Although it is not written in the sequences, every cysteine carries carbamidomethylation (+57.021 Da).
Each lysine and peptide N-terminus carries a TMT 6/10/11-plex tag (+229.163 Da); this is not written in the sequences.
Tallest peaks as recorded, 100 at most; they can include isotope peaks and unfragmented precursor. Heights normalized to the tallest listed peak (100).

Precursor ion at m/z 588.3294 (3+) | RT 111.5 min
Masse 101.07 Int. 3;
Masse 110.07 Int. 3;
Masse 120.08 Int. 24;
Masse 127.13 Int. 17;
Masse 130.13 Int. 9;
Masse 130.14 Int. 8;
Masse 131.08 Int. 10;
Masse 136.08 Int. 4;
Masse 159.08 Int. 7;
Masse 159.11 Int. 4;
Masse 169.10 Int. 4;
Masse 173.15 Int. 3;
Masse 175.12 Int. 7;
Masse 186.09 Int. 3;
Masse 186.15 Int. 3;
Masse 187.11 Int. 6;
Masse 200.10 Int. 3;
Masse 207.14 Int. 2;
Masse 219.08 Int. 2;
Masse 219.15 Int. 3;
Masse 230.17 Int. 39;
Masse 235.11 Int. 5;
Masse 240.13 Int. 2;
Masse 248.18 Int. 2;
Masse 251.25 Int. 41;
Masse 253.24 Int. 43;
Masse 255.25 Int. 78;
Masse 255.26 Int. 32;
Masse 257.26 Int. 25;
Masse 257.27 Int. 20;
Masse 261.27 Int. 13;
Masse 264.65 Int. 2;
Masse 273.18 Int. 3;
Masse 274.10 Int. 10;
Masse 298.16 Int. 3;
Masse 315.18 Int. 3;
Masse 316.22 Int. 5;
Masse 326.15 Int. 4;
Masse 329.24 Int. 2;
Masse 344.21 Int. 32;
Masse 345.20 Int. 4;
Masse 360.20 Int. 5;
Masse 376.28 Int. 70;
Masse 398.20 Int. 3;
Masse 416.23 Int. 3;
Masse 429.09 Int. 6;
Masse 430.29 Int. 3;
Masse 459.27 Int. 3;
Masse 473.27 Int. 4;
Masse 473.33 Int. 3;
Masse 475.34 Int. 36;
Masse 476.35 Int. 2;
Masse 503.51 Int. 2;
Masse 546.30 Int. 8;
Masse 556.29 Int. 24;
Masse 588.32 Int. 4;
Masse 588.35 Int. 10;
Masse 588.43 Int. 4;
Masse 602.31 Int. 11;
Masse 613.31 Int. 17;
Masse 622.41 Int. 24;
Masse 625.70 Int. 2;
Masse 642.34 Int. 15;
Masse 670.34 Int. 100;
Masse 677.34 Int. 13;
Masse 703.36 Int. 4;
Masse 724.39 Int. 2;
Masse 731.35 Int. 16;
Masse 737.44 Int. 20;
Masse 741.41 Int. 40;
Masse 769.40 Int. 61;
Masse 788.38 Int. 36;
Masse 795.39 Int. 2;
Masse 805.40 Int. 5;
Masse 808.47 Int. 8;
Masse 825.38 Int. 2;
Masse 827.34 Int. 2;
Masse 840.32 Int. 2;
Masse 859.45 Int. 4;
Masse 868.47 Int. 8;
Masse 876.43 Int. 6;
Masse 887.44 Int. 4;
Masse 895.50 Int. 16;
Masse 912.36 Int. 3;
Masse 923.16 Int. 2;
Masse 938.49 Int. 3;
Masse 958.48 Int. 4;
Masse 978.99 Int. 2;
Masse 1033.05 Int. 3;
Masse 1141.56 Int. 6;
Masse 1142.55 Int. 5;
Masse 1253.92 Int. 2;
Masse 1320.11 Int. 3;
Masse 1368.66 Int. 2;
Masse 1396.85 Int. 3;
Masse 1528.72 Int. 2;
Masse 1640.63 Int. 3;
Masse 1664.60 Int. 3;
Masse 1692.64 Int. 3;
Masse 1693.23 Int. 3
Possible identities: {"NPDGGVVSADFVK": 0.99}
Molecular formula: C73[13C]8H129N17[15N]2O24 | Precursor mass error: -0.2 ppm | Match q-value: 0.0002 | Residues whose order the peaks leave open: P2-D3
Assigned peaks: 376.28 [y1] | 475.34 [y2] | 622.41 [y3] | 737.44 [y4] | 808.47 [y5] | 895.50 [y6] | 344.21 [b1] | 556.29 [b3] | 613.31 [b4] | 670.34 [b5] | 769.40 [b6] | 868.47 [b7] | 1141.56 [b10] | 316.22 [a1] | 642.34 [a5] | 741.41 [a6] | 131.08 [int(SA-CO)] | 159.08 [int(SA)] | 159.11 [int(VS-CO)] | 169.10 [int(VS-H2O)] | 187.11 [int(VS)] | 274.10 [int(SAD)] | 120.08 [immonium F] | 230.17 [whole tag] | 127.13 [reporter ion] | 130.13 [reporter ion] | 130.14 [reporter ion] | 476.35 [y2 isotope]
Likely co-fragmented peptide: GWEEGVAQMSVGQR, 3+, precursor 588.30. Ions: 175.12 [y1] | 360.20 [y3] | 459.27 [y4] | 473.27 [b2] | 546.30 [y5] | 602.31 [b3] | 677.34 [y6] | 731.35 [b4] | 788.38 [b5] | 805.40 [y7] | 876.43 [y8] | 958.48 [b7]

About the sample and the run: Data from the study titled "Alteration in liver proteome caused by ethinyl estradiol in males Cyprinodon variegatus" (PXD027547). The origin of the sample is Cyprinodon variegatus. Conditions of this sample: run type: fraction series; material: liver; sex: male; TMT mix: 5 ethinyl estradiol 100 ng/L pools and 5 solvent control (DMSO) pools; time: 7 days exposure. The sample was digested using trypsin. Instrument used: LTQ Orbitrap Elite.